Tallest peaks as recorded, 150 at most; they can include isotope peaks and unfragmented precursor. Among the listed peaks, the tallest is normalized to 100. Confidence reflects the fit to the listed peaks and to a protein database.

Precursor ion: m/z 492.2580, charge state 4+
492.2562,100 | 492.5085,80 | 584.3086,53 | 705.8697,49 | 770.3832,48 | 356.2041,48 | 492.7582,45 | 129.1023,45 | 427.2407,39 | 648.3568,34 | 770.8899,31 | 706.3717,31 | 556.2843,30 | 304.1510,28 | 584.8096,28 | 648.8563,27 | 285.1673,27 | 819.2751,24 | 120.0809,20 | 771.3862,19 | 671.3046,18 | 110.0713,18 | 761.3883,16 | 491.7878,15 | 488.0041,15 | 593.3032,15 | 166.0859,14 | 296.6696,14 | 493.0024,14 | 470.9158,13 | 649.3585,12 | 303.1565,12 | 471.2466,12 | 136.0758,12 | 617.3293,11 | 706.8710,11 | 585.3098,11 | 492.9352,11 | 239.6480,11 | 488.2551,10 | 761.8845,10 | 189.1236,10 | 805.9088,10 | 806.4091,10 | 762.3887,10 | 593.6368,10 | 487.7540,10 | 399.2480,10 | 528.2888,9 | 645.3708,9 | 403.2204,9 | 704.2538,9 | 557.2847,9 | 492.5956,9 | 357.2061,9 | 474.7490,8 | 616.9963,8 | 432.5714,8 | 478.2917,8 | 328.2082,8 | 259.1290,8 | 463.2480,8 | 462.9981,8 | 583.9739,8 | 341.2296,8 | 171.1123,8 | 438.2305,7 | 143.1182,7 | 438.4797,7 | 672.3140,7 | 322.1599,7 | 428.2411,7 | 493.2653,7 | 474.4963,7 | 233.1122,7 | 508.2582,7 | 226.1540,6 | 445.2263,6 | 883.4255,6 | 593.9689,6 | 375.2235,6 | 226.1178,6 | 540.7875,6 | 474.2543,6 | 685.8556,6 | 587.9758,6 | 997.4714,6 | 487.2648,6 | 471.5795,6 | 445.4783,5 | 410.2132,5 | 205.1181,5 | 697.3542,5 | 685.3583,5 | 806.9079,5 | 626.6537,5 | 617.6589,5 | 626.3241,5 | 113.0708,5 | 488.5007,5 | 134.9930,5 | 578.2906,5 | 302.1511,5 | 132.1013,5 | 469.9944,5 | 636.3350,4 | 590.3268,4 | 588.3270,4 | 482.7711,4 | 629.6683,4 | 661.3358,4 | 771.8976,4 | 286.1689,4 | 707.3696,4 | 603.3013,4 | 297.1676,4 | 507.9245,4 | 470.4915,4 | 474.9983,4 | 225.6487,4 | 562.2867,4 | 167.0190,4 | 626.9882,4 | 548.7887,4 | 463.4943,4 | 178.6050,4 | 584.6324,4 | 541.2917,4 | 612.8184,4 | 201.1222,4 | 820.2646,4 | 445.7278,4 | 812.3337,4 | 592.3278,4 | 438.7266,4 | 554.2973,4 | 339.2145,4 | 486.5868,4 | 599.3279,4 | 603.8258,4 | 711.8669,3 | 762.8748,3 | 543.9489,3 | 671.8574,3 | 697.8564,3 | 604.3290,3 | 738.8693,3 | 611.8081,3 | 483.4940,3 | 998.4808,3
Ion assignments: 189.12 (y2) | 540.79 (y8^2) | 584.31 (y9^2) | 648.36 (y10^2) | 432.57 (y10^3) | 705.87 (y11^2) | 470.92 (y11^3) | 770.38 (y12^2) | 805.91 (y13^2) | 285.17 (b2) | 356.20 (b3) | 178.61 (b3^2) | 427.24 (b4) | 556.28 (b5) | 671.30 (b6) | 410.21 (b10^3) | 593.30 (b14^3) | 626.32 (b15^3) | 171.11 (y2-18) | 302.15 (y3-18) | 697.35 (y11-17^2) | 761.39 (y12-18^2) | 205.12 (b4-18^2) | 328.21 (a3) | 399.25 (a4) | 528.29 (a5) | 487.75 (precursor-18^4) | 488.00 (precursor-17^4) | 492.26 (precursor^4) | 136.08 (imm(Y)) | 286.17 (b2+i) | 357.21 (b3+i) | 428.24 (b4+i) | 471.25 (y11^3+i) | 471.58 (y11^3+2i) | 488.26 (precursor-17^4+i) | 492.51 (precursor^4+i) | 492.76 (precursor^4+2i) | 541.29 (y8^2+i) | 557.28 (b5+i) | 584.81 (y9^2+i) | 585.31 (y9^2+2i) | 593.64 (b14^3+i) | 593.97 (b14^3+2i) | 626.65 (b15^3+i) | 626.99 (b15^3+2i) | 648.86 (y10^2+i) | 649.36 (y10^2+2i) | 672.31 (b6+i) | 697.86 (y11-17^2+i) | 706.37 (y11^2+i) | 706.87 (y11^2+2i) | 707.37 (y11^2+3i) | 761.88 (y12-18^2+i) | 762.39 (y12-18^2+2i) | 770.89 (y12^2+i) | 771.39 (y12^2+2i) | 806.41 (y13^2+i) | 806.91 (y13^2+2i)
Assignment: RQAAEDKSWRVRYMVA (prob. 99%)
Chemical formula: C85H136N28O24S
Mass error: +1.3 ppm
Share of listed intensity explained: 62%
Order taken from the database: R1-Q2, W9-R10, V11-M14

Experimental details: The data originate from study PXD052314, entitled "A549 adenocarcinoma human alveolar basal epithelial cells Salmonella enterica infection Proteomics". The study covers Escherichia coli and Homo sapiens. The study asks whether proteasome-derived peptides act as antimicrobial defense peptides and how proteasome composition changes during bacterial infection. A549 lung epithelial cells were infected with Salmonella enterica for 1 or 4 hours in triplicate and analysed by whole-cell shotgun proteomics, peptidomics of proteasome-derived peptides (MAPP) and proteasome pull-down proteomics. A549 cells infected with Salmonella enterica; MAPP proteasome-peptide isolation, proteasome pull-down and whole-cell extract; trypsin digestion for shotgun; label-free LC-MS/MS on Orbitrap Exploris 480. Experimental condition: strain: A549; material: cells. Sample preparation did not include digestion with a protease. Note that the data were acquired on Orbitrap Exploris 480 with HCD fragmentation.